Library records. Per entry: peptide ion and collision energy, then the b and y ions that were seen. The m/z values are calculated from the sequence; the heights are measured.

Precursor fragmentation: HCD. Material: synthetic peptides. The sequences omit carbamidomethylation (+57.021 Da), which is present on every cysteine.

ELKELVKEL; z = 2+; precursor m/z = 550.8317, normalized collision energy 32
243.134(100) (b2)
389.239(58) (y3)
429.768(56) (y7²⁺)
730.435(38) (y6)
858.529(35) (y7)
712.424(31) (b6)
485.284(25) (b8²⁺)
488.308(24) (y4)
601.392(24) (y5)
486.310(22) (y8²⁺)
132.102(19) (y1)
613.356(16) (b5)
500.271(16) (b4)
371.229(15) (b3)
969.562(12) (b8)
261.145(9) (y2)
420.763(9) (b7²⁺)
840.519(8) (b7)

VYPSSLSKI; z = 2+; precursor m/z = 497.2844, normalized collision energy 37
731.430(100) (y7)
634.377(75) (y6)
347.229(58) (y3)
366.219(56) (y7²⁺)
260.197(48) (y2)
547.345(42) (y5)
263.139(26) (b2)
132.102(24) (y1)
460.313(14) (y4)
894.493(5) (y8)

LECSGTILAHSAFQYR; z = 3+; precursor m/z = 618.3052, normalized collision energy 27
805.891(100) (y14²⁺)
725.875(38) (y13²⁺)
243.134(33) (b2)
682.359(20) (y12²⁺)
870.412(20) (y15²⁺)
771.378(11) (y6)
908.437(11) (y7)
979.474(9) (y8)
403.165(7) (b3)
546.783(6) (y9²⁺)
603.325(6) (y10²⁺)
1092.558(5) (y9)
653.849(5) (y11²⁺)
454.722(5) (y7²⁺)
684.346(4) (y5)
490.241(4) (y8²⁺)
613.309(3) (y4)
175.119(1) (y1)
466.241(1) (y3)
1205.643(1) (y10)
338.182(1) (y2)
761.350(1) (b7)
648.266(1) (b6)
1363.712(1) (y12)
541.769(1) (b10²⁺)

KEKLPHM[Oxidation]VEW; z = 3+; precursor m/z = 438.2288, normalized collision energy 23
554.795(100) (b9²⁺)
205.097(27) (y1)
490.273(15) (b8²⁺)
440.739(4) (b7²⁺)
499.324(2) (b4)
367.221(1) (b6²⁺)
386.240(1) (b3)
733.436(1) (b6)
334.140(1) (y2)
258.145(1) (b2)

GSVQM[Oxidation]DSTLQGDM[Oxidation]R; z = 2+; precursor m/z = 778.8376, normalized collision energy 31
494.203(100) (y4)
622.261(76) (y5)
322.154(67) (y2)
1038.452(60) (y9)
1185.487(49) (y10)
923.425(47) (y8)
735.345(42) (y6)
836.393(38) (y7)
657.277(28) (y11²⁺)
372.188(13) (b4)
519.223(11) (b5)
175.119(10) (y1)
1313.546(9) (y11)
244.129(9) (b3)
634.250(7) (b6)
437.181(7) (y3)
593.247(5) (y10²⁺)
935.414(4) (b9)
721.282(4) (b7)
822.330(3) (b8)
706.811(3) (y12²⁺)
1063.472(3) (b10)
145.061(1) (b2)

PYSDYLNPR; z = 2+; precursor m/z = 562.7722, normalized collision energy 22
864.421(100) (y7)
261.123(42) (b2)
1027.484(23) (y8)
662.362(16) (y5)
777.389(15) (y6)
463.182(13) (b4)
272.172(12) (y2)
499.299(11) (y4)
348.155(11) (b3)
386.215(10) (y3)
853.373(6) (b7)
739.330(5) (b6)
626.246(5) (b5)
514.246(4) (y8²⁺)
175.119(1) (y1)

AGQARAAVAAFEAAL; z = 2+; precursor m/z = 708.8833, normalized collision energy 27
572.299(100) (b12²⁺)
867.480(61) (b10)
434.243(44) (b10²⁺)
507.778(43) (b11²⁺)
607.817(40) (b13²⁺)
725.405(28) (b8)
796.442(25) (b9)
1014.548(22) (b11)
1143.591(20) (b12)
398.725(14) (b9²⁺)
203.139(13) (y2)
1214.628(10) (b13)
626.337(9) (b7)
274.176(7) (y3)
132.102(6) (y1)
550.287(4) (y5)
403.219(4) (y4)
555.300(4) (b6)
484.263(2) (b5)
1285.665(2) (b14)
257.124(2) (b3)
363.206(1) (b8²⁺)
692.361(1) (y7)
621.324(1) (y6)

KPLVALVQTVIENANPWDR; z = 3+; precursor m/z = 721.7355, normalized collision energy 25
573.278(100) (y4)
1114.528(96) (y9)
1001.444(84) (y8)
687.321(75) (y5)
872.401(69) (y7)
1049.672(54) (b10)
738.943(52) (b14²⁺)
758.358(37) (y6)
525.340(36) (b10²⁺)
950.603(35) (b9)
475.805(34) (b9²⁺)
557.767(23) (y9²⁺)
703.424(22) (b13²⁺)
581.882(20) (b11²⁺)
1162.756(18) (b11)
622.429(16) (b6)
849.556(15) (b8)
438.307(14) (b4)
175.119(13) (y1)
646.403(12) (b12²⁺)
795.964(11) (b15²⁺)
1213.596(10) (y10)
290.146(10) (y2)
501.225(9) (y8²⁺)
476.225(9) (y3)
425.281(9) (b8²⁺)
287.143(8) (y4²⁺)
509.345(8) (b5)
1314.644(7) (y11)
1291.798(7) (b12)
607.302(5) (y10²⁺)
436.704(3) (y7²⁺)
361.252(3) (b7²⁺)
339.239(2) (b3)

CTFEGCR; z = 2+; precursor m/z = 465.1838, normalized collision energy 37
668.282(100) (y5)
392.171(81) (y3)
521.214(64) (y4)
175.119(46) (y1)
769.330(30) (y6)
262.086(18) (b2)
335.150(5) (y2)
409.154(1) (b3)

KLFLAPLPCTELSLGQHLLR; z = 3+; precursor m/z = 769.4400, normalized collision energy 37
923.542(100) (y8)
723.426(91) (y6)
783.513(65) (b7)
573.376(58) (b5)
1036.626(46) (y9)
836.510(42) (y7)
762.404(40) (y13²⁺)
175.119(32) (y1)
1523.800(31) (y13)
1266.716(31) (y11)
538.346(27) (y4)
1165.669(21) (y10)
288.203(20) (y2)
401.287(19) (y3)
502.339(16) (b4)
666.405(13) (y5)
1426.747(12) (y12)
242.186(12) (b2)
389.255(11) (b3)
269.677(9) (y4²⁺)
670.429(9) (b6)
362.217(6) (y6²⁺)
418.759(6) (y7²⁺)
713.877(6) (y12²⁺)
462.275(5) (y8²⁺)
1270.686(5) (b11)
1040.596(4) (b9)
1141.644(4) (b10)
335.718(3) (b6²⁺)
818.946(3) (y14²⁺)
1733.937(3) (y15)
518.817(3) (y9²⁺)
440.786(3) (b8²⁺)
1636.884(3) (y14)
633.862(2) (y11²⁺)
867.472(2) (y15²⁺)

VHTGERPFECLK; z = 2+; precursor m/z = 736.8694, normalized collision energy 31
237.135(100) (b2)
1236.604(62) (y10)
687.335(51) (y11²⁺)
607.275(22) (b10²⁺)
1135.556(22) (y9)
147.113(20) (y1)
420.228(15) (y3)
338.182(15) (b3)
663.817(14) (b11²⁺)
260.197(12) (y2)
1053.511(12) (b9)
618.806(12) (y10²⁺)
680.347(9) (b6)
793.391(9) (y6)
1326.626(8) (b11)
1213.542(7) (b10)
949.492(6) (y7)
549.270(5) (y4)
924.469(3) (b8)
524.246(3) (b5)
527.259(3) (b9²⁺)
1078.535(2) (y8)
1373.663(1) (y11)
568.282(1) (y9²⁺)
696.339(1) (y5)

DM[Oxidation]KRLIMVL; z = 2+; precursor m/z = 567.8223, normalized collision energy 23
502.275(100) (b8²⁺)
510.309(63) (y8²⁺)
452.741(58) (b7²⁺)
1003.543(38) (b8)
132.102(34) (y1)
904.474(31) (b7)
231.170(18) (y2)
660.350(16) (b5)